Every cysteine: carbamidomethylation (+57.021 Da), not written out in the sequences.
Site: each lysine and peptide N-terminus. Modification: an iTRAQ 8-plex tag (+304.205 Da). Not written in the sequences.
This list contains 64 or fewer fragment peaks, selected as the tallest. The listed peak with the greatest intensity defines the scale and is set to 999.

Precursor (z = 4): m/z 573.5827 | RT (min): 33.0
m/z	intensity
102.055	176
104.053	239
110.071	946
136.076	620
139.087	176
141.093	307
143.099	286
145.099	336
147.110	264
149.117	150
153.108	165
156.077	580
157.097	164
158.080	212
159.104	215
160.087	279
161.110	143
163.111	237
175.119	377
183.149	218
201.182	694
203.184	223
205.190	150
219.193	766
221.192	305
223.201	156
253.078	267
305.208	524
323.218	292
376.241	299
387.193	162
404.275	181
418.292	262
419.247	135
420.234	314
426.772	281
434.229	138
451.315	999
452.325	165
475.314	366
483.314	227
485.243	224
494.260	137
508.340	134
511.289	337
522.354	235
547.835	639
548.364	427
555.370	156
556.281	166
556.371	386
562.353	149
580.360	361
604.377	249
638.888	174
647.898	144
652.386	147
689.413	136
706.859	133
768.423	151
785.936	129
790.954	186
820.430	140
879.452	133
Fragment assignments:
| m/z | ion |
|---|---|
| 451.315 | y1 |
| 580.360 | y2 |
| 768.423 | y4 |
| 420.234 | b1 |
| 426.772 | b2++ |
| 483.314 | b3++ |
| 547.835 | b4++ |
| 604.377 | b5++ |
| 647.898 | b6++ |
| 790.954 | b9++ |
| 562.353 | y2-H2O |
| 879.452 | y5-NH3 |
| 638.888 | b6-H2O++ |
| 689.413 | b7-H2O++ |
| 102.055 | immonium E |
| 104.053 | immonium M |
Sequence: DKIELSTQGMEK
P(correct): 99%
Could also be: -
Modifications: only the fixed ones
Calculated monoisotopic mass: 2290.2971 Da
Precursor mass error: +2.0 ppm
Share of listed intensity explained: 25%
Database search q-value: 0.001
Protein match: Coiled-coil domain-containing protein 22 homolog (C7M84_017008, A0A3R7SKT3)
Species: Penaeus vannamei
Order not fixed by the main ion series: T7-Q8

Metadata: Species of origin: Penaeus vannamei. Experimental condition: material: hepatopancreas; treatment: white spot syndrome virus infection; time: 12 h post infection. Protease: trypsin. The instrument was Q Exactive HF.